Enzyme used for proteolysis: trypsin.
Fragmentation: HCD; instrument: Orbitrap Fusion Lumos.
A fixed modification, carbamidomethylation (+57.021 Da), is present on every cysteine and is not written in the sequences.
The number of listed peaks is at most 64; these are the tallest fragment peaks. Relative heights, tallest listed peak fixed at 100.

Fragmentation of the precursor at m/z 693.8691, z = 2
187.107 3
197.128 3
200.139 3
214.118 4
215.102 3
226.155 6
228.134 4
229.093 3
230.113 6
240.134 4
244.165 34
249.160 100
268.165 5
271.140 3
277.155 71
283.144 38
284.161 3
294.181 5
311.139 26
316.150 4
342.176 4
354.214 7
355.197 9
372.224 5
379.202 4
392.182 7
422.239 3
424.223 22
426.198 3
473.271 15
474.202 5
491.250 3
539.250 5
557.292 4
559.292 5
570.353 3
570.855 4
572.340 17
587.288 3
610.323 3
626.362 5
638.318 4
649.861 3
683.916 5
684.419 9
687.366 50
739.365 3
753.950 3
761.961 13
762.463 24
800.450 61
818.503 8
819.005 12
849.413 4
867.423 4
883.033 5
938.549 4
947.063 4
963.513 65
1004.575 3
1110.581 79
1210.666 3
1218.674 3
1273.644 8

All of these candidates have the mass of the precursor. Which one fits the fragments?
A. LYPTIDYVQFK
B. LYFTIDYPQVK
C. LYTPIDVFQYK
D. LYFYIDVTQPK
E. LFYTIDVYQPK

LYFYIDVTQPK (D). Count of matched b and y ions: 5 for A, 5 for B, 3 for C, 12 for D and 5 for E.

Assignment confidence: firm
Peak annotations:
187.107: int DV-CO
215.102: int DV
226.155: y2-H2O
230.113: int TQ
244.165: y2
249.160: a2
277.155: b2
283.144: int YF-CO
311.139: int YF
316.150: int DVT
354.214: y3-H2O
355.197: y3-NH3
372.224: y3
392.182: int YID
424.223: b3
473.271: y4
474.202: int YFY
491.250: int YIDV
539.250: int FYID
559.292: a4
572.340: y5
587.288: b4
687.366: y6
800.450: y7
963.513: y8
1110.581: y9
1273.644: y10